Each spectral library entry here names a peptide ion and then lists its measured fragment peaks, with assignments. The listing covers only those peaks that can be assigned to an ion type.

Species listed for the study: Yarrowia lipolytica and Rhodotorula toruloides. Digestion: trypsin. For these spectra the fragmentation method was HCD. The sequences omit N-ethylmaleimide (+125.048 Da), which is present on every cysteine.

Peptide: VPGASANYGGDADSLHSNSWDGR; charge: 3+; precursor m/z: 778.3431
[1573.661, 5%] y15
[1375.622, 3%] b15
[1344.595, 3%] y12
[1273.545, 3%] y11
[1262.536, 3%] b14
[1244.523, 2%] b14-H2O
[1175.504, 2%] b13
[1158.524, 5%] y10
[1117.474, 7%] y22^2
[1071.501, 3%] y9
[1068.951, 24%] y21^2
[1059.941, 3%] y21-H2O^2
[1051.440, 5%] b21^2
[1042.430, 2%] b21-H2O^2
[1040.447, 4%] y20^2
[1004.922, 17%] y19^2
[995.913, 3%] y19-H2O^2
[989.424, 3%] b11
[961.406, 10%] y18^2
[958.412, 19%] y8
[925.887, 15%] y17^2
[917.381, 3%] y17-NH3^2
[868.864, 16%] y16^2
[859.856, 3%] y16-H2O^2
[821.352, 23%] y7
[787.332, 23%] y15^2
[772.665, 4%] parent-NH3^3
[772.342, 7%] parent-H2O^3
[760.358, 3%] b8
[758.827, 3%] y14^2
[756.842, 3%] b16^2
[745.321, 100%] y22^3
[734.318, 8%] y6
[730.315, 2%] y13^2
[672.801, 6%] y12^2
[637.285, 3%] y11^2
[620.278, 3%] y5
[597.298, 3%] b7
[579.768, 6%] y10^2
[479.709, 13%] y8^2
[384.190, 2%] internal PGASA
[325.187, 4%] b4
[313.148, 3%] internal PGAS
[297.191, 5%] a4
[254.150, 3%] b3
[232.139, 22%] y2
[226.117, 8%] internal PGA
[197.128, 4%] b2
[169.132, 4%] a2
[155.080, 4%] internal PG
[110.070, 7%] imm(H)
How sure: 99%